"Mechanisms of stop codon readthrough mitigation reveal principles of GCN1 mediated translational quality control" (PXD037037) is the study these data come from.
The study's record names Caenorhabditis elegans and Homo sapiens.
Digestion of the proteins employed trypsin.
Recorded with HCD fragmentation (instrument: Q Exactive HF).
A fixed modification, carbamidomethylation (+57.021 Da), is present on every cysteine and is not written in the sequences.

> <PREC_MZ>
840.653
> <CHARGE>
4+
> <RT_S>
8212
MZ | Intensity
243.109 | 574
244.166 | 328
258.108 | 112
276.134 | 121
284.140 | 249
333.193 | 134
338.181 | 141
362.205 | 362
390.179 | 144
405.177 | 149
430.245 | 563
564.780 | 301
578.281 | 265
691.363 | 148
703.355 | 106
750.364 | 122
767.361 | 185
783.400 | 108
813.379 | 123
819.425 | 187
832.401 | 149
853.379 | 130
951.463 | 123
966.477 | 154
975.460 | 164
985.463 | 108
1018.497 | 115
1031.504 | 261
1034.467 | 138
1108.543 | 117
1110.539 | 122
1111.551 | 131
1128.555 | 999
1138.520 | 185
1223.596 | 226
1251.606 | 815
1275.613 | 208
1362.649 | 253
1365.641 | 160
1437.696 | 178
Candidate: NQFQELYHNNIAQM(+15.99)LHSFPPDQLTDSGAK
ID confidence: 90%
PTMs: oxidation on M14 | Molecular formula: C147H219N41O48S | Bond coverage: 12 of 28 | Measured neutral mass: 3358.583 Da | Residues whose order the peaks leave open: N1-Q2, Q4-H8, N9-L15, P20-D21, T24-D25, S26-K29
Interpreted peaks:
* 362.205 = y4
* 578.281 = y6
* 691.363 = y7
* 819.425 = y8
* 1031.504 = y10
* 1128.555 = y11
* 564.780 = y11 2+
* 1275.613 = y12
* 1362.649 = y13
* 750.364 = y14 2+
* 767.361 = y21 3+
* 243.109 = b2
* 390.179 = b3
* 1110.539 = y11-H2O
* 1034.467 = b17-NH3 2+
* 258.108 = internal QE
* 276.134 = internal QF
* 338.181 = internal LHS
* 405.177 = internal FQE
* 1111.551 = y11-H2O iso1